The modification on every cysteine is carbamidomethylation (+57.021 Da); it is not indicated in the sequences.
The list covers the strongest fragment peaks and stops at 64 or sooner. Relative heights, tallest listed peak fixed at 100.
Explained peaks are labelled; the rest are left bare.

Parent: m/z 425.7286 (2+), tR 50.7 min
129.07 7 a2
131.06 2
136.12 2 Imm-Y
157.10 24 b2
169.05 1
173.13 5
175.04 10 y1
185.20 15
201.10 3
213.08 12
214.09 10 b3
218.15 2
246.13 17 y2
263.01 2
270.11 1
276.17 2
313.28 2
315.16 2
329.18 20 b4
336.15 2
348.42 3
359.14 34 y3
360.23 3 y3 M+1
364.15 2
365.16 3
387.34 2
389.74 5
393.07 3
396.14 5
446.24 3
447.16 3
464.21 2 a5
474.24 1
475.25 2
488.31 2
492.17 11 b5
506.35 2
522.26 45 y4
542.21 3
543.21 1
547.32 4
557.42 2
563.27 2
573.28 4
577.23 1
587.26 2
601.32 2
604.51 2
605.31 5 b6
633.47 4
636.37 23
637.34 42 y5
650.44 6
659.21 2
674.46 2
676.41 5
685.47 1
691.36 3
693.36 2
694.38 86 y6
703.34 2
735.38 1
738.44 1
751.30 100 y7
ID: VGGDYLAR, almost certain
Elemental formula: C37H59N11O12; Calculated mass: 849.4345 Da; Bond coverage: 7 of 7; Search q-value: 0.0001; Precursor neutral mass: 849.443 Da; Residues the ladder does not order: none

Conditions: Sample source (organism): Leishmania donovani. Digestion protease: trypsin. The instrument in this experiment was LTQ Orbitrap Velos. The fragment scans are low resolution (about ±0.5 m/z).